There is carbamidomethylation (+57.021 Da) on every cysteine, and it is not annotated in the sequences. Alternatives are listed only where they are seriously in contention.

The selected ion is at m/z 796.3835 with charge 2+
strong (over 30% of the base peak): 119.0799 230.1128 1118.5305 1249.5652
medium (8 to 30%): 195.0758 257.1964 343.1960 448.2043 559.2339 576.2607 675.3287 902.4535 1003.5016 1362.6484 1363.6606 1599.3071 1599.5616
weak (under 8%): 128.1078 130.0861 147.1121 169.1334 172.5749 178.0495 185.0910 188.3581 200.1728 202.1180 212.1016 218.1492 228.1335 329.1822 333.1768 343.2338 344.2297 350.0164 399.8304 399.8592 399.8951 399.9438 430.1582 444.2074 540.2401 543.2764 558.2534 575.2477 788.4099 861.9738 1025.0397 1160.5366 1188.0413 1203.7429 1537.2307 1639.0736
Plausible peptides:
1) TQIMDTNLVQDDAK (0.99)
PTMs: none; Formula: C65H110N18O26S; Calculated mass: 1590.7559 Da; Precursor mass error: -2.2 ppm; Intensity explained: 70%; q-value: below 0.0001; Measured neutral mass: 1590.752 Da
Fragment assignments: 130.0861 [y1-NH3] | 147.1121 [y1] | 202.1180 [a2] | 212.1016 [b2-H2O] | 218.1492 [y2] | 228.1335 [int NL] | 230.1128 [b2] | 329.1822 [int TNL] | 333.1768 [y3] | 343.1960 [b3] | 430.1582 [int QDDA] | 444.2074 [int DTNL] | 448.2043 [y4] | 558.2534 [y5-H2O] | 559.2339 [y5-NH3] | 576.2607 [y5] | 675.3287 [y6] | 788.4099 [y7] | 902.4535 [y8] | 1003.5016 [y9] | 1118.5305 [y10] | 1249.5652 [y11] | 1362.6484 [y12] | 1363.6606 [y12 iso1]

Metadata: organism=Schistosoma mansoni. The sample: material: esophageal fragment of adult worm; time: adult, 45 days after mouse infection. Protease for the digest: trypsin. Measurements were performed with Q Exactive HF as the instrument.